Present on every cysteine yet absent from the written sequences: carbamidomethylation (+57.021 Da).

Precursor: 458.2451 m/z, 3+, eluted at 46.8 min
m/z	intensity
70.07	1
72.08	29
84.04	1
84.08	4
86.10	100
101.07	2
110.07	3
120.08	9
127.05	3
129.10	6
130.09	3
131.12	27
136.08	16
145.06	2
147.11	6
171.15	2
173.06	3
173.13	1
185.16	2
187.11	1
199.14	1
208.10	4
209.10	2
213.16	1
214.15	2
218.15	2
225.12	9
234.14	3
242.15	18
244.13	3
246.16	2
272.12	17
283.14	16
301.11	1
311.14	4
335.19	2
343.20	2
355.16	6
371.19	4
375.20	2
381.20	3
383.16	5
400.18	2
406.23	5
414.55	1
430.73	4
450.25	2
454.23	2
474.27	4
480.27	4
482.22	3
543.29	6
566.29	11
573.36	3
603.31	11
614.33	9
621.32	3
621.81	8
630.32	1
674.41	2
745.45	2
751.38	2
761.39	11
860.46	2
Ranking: {"LQGDVVFAHATSK": "99%"}
PTMs: none
Bonds covered: 11 of 12
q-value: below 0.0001
Marked peaks: 147.11: y1, 234.14: y2, 335.19: y3, 406.23: y4, 543.29: y5, 614.33: y6, 761.39: y7, 381.20: y7^2+, 860.46: y8, 430.73: y8^2+, 480.27: y9^2+, 566.29: y11^2+, 630.32: y12^2+, 242.15: b2, 129.10: y1-H2O, 130.09: y1-NH3, 621.32: y12-H2O^2+, 621.81: y12-NH3^2+, 225.12: b2-NH3, 214.15: a2, 145.06: GD-CO internal, 171.15: VV-CO internal, 173.06: GD internal, 199.14: VV internal, 209.10: AH internal, 272.12: GDV internal, 301.11: QGD internal, 371.19: GDVV internal, 400.18: QGDV internal, 72.08: imm(V), 84.04: imm(Q-NH3), 84.08: imm(K-NH3), 86.10: imm(L/I), 101.07: imm(Q), 110.07: imm(H), 120.08: imm(F)

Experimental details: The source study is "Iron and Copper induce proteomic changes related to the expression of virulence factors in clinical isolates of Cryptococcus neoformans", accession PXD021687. Taxonomy: Cryptococcus neoformans VNI. Sample details: strain: clinical isolate 2807 (VNI); material: cytoplasmic protein extract of yeast cells; medium: minimal medium. Protein cleavage by trypsin. Which instrument? Q Exactive HF.